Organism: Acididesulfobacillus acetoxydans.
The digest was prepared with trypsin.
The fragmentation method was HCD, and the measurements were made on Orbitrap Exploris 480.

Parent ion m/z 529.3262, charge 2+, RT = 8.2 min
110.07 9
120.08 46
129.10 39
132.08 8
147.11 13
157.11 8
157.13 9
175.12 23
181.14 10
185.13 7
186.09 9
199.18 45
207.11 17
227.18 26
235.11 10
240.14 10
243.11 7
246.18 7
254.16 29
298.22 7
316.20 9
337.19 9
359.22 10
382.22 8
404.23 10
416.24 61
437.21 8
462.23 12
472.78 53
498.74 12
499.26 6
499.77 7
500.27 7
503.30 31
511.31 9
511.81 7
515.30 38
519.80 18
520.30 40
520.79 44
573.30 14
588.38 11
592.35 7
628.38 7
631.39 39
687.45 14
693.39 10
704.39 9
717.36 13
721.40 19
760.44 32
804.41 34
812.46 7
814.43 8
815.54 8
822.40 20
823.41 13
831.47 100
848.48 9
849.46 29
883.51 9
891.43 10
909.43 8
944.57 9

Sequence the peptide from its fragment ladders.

A neutral mass of 1056.638 Da follows from the precursor at m/z 529.3262 with charge 2+.

The y series is read from the C-terminus and starts from water plus a proton (19.018):
y1 175.12: +156.10 = R
y3 404.23: +229.11 = possibly Q + T
y4 503.30: +99.07 = V
y5 631.39: +128.09 = K
y6 760.44: +129.05 = E
y7 831.47: +71.03 = A
y8 944.57: +113.10 = L/I
Last y -> MH+ (whole peptide): 113.08 = L/I

b series read N-terminus first; origin at a proton (1.007):
b2 227.18: +226.17 = a gap consistent with L/I + L/I
b3 298.22: +71.04 = A

Putting the steps together: LLAEKV[229.11]R. This is not a full sequence. Mass does not tell L from I, so L stands for either.

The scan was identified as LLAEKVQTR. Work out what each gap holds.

QT accounts for the 229.11 gap (calc. 229.106).
Peptide mass: 1056.629 Da (calculated).

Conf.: near certain, 99%
Annotation: 831.47 y(7) | 416.24 y(7)^2 | 472.78 y(8)^2 | 199.18 a(2) | 631.39 y(5) | 760.44 y(6) | 503.30 y(4) | 227.18 b(2) | 175.12 y(1) | 404.23 y(3) | 944.57 y(8) | 316.20 y(5)^2 | 157.11 y(1)-18 | 814.43 y(7)-17 | 298.22 b(3)